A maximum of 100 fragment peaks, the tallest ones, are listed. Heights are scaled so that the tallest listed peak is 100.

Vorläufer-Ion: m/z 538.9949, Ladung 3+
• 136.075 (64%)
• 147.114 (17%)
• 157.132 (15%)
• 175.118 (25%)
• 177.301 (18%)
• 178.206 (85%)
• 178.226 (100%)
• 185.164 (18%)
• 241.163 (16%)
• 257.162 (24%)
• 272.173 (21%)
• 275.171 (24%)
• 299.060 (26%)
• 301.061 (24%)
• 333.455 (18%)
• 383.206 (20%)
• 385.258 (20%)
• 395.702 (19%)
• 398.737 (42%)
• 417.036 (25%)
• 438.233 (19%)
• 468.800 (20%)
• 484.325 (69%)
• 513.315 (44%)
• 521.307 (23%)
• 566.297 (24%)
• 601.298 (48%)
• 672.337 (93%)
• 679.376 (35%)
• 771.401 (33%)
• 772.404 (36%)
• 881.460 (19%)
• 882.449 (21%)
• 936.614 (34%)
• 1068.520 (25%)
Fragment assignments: 175.118 [y1]; 272.173 [y2]; 385.258 [y3]; 484.325 [y4]; 936.614 [y7]; 468.800 [y7^2]; 566.297 [b5]; 679.376 [b6]; 185.164 [a2]
Call: IVTHDIPIK(gg)VIPR
Assignment confidence: 0.99
Alternatives: nothing close
Chemical formula: C74H127N21O19
Precursor error: +0.7 ppm
Explained intensity: 23%
Cleavages seen: 6 of 12
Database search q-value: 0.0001
From protein: Checkpoint protein HUS1 (HUS1, O60921)
Species: Homo sapiens
Measured neutral mass: 1613.963 Da
Order not shown by the fragments: I1-D5, P7-K9

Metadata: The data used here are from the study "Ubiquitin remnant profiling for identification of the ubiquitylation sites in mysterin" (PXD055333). Sampled organism(s): Homo sapiens. The sample: strain: HEK293T; material: cells; genotype: mysterin RING finger mutant (H4014N) overexpression; extract: K-ε-GG ubiquitin remnant peptide enrichment. Cleavage enzyme: trypsin. Instrument = Orbitrap Fusion Lumos; fragmentation = HCD.